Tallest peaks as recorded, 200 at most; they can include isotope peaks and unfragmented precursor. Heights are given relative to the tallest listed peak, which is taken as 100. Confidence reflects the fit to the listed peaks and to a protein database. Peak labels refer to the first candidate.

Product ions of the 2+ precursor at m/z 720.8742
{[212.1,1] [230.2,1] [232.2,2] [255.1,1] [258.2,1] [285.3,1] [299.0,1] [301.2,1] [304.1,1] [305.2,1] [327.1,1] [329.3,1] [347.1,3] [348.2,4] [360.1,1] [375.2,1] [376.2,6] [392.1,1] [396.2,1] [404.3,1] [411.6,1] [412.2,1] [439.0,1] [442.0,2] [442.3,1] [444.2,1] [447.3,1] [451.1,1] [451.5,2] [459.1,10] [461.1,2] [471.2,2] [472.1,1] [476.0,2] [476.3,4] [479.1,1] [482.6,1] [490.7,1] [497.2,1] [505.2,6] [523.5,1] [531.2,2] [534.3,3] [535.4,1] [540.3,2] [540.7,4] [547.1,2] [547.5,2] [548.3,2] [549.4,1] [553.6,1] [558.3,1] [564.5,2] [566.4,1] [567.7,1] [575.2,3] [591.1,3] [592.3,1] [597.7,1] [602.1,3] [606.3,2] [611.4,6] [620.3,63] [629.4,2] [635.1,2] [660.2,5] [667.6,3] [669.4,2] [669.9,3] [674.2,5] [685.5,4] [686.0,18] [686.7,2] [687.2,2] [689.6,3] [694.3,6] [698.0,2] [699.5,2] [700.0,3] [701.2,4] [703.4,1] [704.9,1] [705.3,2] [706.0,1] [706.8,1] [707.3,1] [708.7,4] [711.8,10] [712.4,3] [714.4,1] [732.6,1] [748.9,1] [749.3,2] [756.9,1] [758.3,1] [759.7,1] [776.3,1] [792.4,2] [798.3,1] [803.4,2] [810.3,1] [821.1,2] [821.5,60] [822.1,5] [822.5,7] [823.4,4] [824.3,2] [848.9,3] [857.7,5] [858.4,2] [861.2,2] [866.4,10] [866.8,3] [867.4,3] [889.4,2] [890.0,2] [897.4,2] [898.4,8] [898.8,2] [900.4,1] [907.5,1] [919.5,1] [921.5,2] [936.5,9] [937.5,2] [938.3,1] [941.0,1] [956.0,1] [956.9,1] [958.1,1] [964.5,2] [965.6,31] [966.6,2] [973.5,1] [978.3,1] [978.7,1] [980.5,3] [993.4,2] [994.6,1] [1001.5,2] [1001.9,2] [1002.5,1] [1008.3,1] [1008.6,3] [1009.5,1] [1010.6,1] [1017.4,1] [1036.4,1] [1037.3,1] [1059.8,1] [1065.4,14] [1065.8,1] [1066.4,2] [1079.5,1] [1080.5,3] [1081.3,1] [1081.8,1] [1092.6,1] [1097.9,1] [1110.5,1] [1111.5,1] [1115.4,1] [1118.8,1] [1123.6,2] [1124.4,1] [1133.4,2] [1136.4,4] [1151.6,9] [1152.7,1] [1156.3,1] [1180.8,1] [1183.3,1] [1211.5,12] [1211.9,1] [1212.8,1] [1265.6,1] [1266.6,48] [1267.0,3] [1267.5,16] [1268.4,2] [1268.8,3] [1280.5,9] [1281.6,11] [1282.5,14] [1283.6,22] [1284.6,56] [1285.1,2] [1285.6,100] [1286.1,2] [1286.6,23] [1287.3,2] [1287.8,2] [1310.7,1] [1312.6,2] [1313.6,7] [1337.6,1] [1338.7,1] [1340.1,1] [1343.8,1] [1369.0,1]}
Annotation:
* 476.3 = y3
* 575.2 = y4
* 821.5 = y6
* 936.5 = y7
* 1065.4 = y8
* 376.2 = b1
* 505.2 = b2
* 620.3 = b3
* 866.4 = b5
* 965.6 = b6
* 1151.6 = b7
* 1266.6 = b8
* 459.1 = y3-NH3
* 348.2 = a1
* 711.8 = precursor-H2O++
* 966.6 = b6 M+1
* 1152.7 = b7 M+1
Proposed peptide: [TMTpro]-AEDVFVWDR
Est. probability: 0.99
Elemental formula: C60[13C]7H98N14[15N]2O19
Theoretical neutral mass: 1439.7370 Da
Share of listed intensity explained: 33%
Bonds covered: 7 of 8
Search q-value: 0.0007
Protein: Uncharacterized protein (KY5_7900c, A0A291QMY5)
Protein positions: 228-236
Species: Streptomyces formicae
Observed mass: 1439.734 Da

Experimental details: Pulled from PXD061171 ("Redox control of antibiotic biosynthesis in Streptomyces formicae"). The specimen is from Streptomyces formicae. Sample conditions: material: whole-cell biomass; medium: SFM agar; time: 5 days growth. Proteins were proteolysed with trypsin. Mass spectrometer: Orbitrap Eclipse. Fragmentation method: CID. Fragment m/z values are accurate only to about 0.5.